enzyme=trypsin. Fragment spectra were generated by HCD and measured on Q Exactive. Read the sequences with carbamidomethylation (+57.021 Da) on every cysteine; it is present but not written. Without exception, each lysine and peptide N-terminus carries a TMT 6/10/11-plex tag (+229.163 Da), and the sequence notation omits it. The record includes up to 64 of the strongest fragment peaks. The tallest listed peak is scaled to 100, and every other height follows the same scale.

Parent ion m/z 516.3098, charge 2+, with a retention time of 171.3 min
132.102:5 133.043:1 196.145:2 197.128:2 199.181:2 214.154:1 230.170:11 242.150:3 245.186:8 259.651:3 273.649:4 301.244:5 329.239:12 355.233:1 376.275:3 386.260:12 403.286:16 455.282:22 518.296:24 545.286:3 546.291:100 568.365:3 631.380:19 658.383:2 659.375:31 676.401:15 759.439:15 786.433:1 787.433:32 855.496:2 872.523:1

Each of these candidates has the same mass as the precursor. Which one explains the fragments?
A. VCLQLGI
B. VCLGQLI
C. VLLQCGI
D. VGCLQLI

VGCLQLI (D).

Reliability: 99%
Assignments:
m/z 132.102: y1
m/z 133.043: imm(C(cam))
m/z 214.154: int LQ-28
m/z 230.170: whole tag
m/z 242.150: int LQ
m/z 245.186: y2
m/z 301.244: a1
m/z 329.239: b1
m/z 355.233: y3-18
m/z 386.260: b2
m/z 518.296: a3
m/z 546.291: b3
m/z 631.380: a4
m/z 659.375: b4
m/z 759.439: a5
m/z 787.433: b5